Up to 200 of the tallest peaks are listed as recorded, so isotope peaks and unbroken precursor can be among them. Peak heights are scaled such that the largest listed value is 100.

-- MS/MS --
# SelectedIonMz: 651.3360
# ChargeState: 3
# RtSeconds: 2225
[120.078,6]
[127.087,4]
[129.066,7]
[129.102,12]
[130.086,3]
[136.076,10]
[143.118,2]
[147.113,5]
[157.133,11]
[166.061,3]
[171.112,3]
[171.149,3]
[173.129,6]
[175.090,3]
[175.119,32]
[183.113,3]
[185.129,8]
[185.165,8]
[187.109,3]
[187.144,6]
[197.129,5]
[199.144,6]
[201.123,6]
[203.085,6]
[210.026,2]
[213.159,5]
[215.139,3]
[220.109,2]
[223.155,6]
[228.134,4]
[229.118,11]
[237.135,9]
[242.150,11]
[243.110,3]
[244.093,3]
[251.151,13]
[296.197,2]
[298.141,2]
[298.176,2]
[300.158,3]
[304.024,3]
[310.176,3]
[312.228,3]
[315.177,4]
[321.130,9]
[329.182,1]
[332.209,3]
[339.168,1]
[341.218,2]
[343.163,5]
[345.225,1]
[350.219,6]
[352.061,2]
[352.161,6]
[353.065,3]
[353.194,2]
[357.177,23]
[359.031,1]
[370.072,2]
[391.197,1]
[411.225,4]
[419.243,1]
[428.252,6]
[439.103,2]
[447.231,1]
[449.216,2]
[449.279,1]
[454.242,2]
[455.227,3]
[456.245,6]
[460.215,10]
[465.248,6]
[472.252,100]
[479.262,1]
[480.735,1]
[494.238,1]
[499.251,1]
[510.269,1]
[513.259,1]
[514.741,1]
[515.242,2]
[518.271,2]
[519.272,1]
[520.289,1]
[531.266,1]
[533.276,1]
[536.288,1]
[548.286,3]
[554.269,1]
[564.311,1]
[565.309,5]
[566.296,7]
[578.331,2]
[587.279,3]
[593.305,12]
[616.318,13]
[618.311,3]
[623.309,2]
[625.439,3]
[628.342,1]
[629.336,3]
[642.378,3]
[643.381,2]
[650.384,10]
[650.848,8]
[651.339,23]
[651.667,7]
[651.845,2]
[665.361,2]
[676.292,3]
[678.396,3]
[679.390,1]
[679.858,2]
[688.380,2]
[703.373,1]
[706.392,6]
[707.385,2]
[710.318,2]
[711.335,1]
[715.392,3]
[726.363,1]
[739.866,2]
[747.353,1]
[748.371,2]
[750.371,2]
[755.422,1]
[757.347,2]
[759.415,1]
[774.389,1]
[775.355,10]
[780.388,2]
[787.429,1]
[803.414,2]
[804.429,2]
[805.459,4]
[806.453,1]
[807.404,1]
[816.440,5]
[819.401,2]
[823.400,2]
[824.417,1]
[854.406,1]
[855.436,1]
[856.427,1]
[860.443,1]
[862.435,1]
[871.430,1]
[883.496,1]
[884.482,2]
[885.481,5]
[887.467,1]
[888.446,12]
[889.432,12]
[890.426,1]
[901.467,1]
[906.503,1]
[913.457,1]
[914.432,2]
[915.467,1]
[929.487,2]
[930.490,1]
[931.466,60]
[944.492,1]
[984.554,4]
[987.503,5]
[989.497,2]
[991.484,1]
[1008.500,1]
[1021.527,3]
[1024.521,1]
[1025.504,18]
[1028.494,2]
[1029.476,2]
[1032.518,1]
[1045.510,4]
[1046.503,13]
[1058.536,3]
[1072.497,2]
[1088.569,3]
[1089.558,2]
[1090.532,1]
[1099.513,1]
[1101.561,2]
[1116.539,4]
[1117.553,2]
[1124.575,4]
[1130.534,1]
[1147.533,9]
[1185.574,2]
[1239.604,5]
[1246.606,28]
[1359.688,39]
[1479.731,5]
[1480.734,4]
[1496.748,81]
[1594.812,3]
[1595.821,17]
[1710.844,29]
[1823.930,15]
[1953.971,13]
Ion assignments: 472.252 = y4, 1496.748 = y13, 931.466 = y8, 1359.688 = y12, 175.119 = y1, 1710.844 = y15, 1246.606 = y11, 357.177 = b4, 1595.821 = y14, 1823.930 = y16, 251.151 = int(HL), 593.305 = b6, 889.432 = b17^2+, 157.133 = int(AL-28), 242.150 = b3, 229.118 = int(LD), 460.215 = int(N(deam)STR), 1147.533 = y10, 237.135 = int(VH), 185.129 = int(AL), 185.165 = int(LV-28), 129.066 = b2, 456.245 = b5, 706.392 = b7, 201.123 = int(VT), 173.129 = int(VT-28), 352.161 = int(DVH), 223.155 = int(HL-28), 350.219 = int(VHL), 465.248 = int(LDVH), 428.252 = a5, 213.159 = int(LV), 565.309 = a6, 1479.731 = y13-17, 1480.734 = y13-17 M+1, 805.459 = b8, 678.396 = a7, 1021.527 = b10, 587.279 = y5, 300.158 = int(ALD), 183.113 = int(VT-18), 455.227 = y4-17, 454.242 = y4-18, 780.388 = b15-18^2+, 688.380 = b7-18, 914.432 = y8-17, 298.141 = int(PAE), 739.866 = y13-18^2+, 329.182 = a4, 726.363 = y6-17, 913.457 = y8-18, 339.168 = b4-18, 514.741 = y9-18^2+, 906.503 = b9
Top hit: GALDVHLVTN(deam)STRDPAER, almost certain
Matched intensity: 59%
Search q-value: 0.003
Protein match: Uncharacterized protein (MELA_02082, A0A564ZLG0)
Position in protein: 180-197
Species: Candidatus Methylomirabilis
Measured neutral mass: 1950.986 Da
Order not shown by the fragments: G1-A2, S11-R13, P15-E17

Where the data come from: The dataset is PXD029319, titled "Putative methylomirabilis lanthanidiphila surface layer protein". The sample was obtained from Candidatus Methylomirabilis lanthanidiphila. The study asks what gives Methylomirabilis lanthanidiphila its polygonal cell shape and identifies its surface layer (S-layer) protein. S-layer patches were enriched from an anaerobic methane-oxidizing bioreactor enrichment culture by SDS boiling and ultracentrifugation, then digested in solution and analysed by shotgun proteomics, including a check for glycosylation. Recorded for this sample: material: enriched S-layer patches from bioreactor enrichment culture; medium: nitrite mineral medium with methane; extract: S-layer enrichment (SDS boiling, ultracentrifugation). Proteolysis was carried out with trypsin. MS instrument: Q Exactive.